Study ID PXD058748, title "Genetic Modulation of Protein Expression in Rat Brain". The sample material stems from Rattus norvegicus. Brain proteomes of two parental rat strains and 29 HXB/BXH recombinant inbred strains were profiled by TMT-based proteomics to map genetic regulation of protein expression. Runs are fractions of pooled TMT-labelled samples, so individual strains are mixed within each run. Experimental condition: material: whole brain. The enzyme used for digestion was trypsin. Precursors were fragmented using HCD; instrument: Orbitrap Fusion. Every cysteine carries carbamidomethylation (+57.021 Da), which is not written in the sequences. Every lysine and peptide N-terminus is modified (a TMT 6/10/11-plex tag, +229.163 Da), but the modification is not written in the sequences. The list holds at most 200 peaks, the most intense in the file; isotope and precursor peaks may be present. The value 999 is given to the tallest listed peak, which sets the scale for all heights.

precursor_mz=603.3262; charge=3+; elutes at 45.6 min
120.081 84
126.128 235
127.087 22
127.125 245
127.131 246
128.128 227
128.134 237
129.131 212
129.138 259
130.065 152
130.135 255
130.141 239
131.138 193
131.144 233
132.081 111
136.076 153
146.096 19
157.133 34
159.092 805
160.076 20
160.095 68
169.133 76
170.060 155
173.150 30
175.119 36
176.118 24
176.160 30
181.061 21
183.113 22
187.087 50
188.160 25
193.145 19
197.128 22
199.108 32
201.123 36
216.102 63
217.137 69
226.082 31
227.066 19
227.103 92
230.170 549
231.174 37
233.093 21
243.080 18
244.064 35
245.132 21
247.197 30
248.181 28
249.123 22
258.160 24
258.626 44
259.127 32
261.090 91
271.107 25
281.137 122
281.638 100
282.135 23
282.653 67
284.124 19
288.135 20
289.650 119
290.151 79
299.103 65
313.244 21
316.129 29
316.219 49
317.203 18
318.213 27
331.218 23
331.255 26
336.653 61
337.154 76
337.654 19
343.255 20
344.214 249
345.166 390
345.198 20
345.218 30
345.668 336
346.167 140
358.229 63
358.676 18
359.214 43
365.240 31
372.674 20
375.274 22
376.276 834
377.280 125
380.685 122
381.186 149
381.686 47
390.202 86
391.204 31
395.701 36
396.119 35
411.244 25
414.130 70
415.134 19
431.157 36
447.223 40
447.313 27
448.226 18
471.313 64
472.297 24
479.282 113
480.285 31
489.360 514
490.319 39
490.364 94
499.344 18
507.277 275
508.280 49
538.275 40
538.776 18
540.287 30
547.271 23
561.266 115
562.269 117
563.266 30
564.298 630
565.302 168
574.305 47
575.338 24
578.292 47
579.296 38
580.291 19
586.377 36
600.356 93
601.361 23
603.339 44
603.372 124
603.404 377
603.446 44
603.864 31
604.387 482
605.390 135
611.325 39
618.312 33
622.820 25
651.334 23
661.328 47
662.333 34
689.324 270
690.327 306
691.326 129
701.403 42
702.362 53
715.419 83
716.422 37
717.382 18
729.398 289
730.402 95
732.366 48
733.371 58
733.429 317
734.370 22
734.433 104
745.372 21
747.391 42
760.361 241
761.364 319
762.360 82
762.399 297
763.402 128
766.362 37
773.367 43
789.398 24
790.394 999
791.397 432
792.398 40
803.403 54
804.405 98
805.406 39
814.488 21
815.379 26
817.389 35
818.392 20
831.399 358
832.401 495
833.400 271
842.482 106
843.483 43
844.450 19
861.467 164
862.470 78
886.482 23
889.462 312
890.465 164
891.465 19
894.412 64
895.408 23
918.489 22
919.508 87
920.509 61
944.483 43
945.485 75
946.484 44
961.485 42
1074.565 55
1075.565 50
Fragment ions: reporter = 126.128 | reporter = 127.125 | reporter = 127.131 | reporter = 128.128 | reporter = 128.134 | reporter = 129.131 | reporter = 129.138 | reporter = 130.135 | reporter = 130.141 | reporter = 131.138 | reporter = 131.144 | imm. Y = 136.076 | imm. W = 159.092 | imm. W M+1 = 160.095 | internal PE-CO = 199.108 | internal PE = 227.103 | intact tag = 230.170 | intact tag M+1 = 231.174 | internal GPE = 284.124 | internal WE-CO = 288.135 | internal WE = 316.129 | a1 = 316.219 | b1 = 344.214 | b1 M+1 = 345.218 | y1 = 376.276 | y1 M+1 = 377.280 | internal WED = 431.157 | a2 = 479.282 | a2 M+1 = 480.285 | y2 = 489.360 | y2 M+1 = 490.364 | b2 = 507.277 | b2 M+1 = 508.280 | b3-NH3 = 547.271 | b3 = 564.298 | b3 M+1 = 565.302 | y3-H2O = 586.377 | y4-H2O = 715.419 | y4-H2O M+1 = 716.422 | y4 = 733.429 | y4 M+1 = 734.433 | a5 = 762.399 | a5 M+1 = 763.402 | b5-NH3 = 773.367 | b5 = 790.394 | b5 M+1 = 791.397 | b5 M+2 = 792.398 | a6 = 861.467 | a6 M+1 = 862.470 | b6 = 889.462 | b6 M+1 = 890.465 | b6 M+2 = 891.465 | y5 = 919.508 | y5 M+1 = 920.509
Best candidate: NYGPEVWEDIK [99%]
Formula: C78[13C]8H128N16[15N]2O24; Calculated mass: 1806.9558 Da; Precursor error: +0.5 ppm; Explained intensity: 51%; Precursor neutral mass: 1806.957 Da; Order not shown by the fragments: P4-E5, E8-D9